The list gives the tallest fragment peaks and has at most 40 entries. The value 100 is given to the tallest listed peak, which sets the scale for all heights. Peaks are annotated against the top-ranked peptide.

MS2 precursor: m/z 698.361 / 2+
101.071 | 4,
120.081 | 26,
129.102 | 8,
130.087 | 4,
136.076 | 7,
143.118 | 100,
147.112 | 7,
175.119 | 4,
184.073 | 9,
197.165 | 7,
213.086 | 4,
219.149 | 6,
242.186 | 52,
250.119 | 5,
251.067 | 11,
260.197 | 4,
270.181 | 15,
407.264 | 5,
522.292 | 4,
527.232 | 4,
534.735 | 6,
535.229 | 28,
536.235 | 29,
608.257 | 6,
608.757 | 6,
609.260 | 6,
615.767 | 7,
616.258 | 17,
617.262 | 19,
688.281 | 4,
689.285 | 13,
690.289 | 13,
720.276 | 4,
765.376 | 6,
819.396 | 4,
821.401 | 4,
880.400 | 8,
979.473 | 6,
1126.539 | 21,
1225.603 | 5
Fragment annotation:
y1 +K	147.112
y2 +L	260.197
y3 +F	407.264
y4 +D	522.292
y6 +NE	765.376
y7 +D	880.400
y8 +V	979.473
y9 +F	1126.539
y10 +V	1225.603
b2 +[Carbamidomethyl]-IV	270.181
y1-H2O	129.102
y1-NH3	130.087
a1	143.118
a2	242.186
imm. F	120.081
Sequences that fit: {"[Carbamidomethyl]-IVFVDNEDFLK": "85%"}
PTMs: carbamidomethylation on the N-terminus
Formula: C65H98N14O20
Matched intensity: 54%
Backbone bonds with an ion: 9 of 10
Species: Chlorella vulgaris
Precursor neutral mass: 1394.707 Da

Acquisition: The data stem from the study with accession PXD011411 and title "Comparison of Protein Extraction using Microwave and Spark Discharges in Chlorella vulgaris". Sample species: Chlorella vulgaris. The study compares protein extraction from the green alga Chlorella vulgaris by classical microwave treatment and by a self-developed spark discharge (plasma), and looks at protein modifications to judge which method is gentler. Proteins were recovered from the supernatant and the pellet, processed either directly after treatment or after 2 h incubation on ice. Sample conditions: material: whole cells; treatment: spark discharge; extract: pellet; time: directly processed. The peptides result from digestion with trypsin. Instrument: Q Exactive, HCD.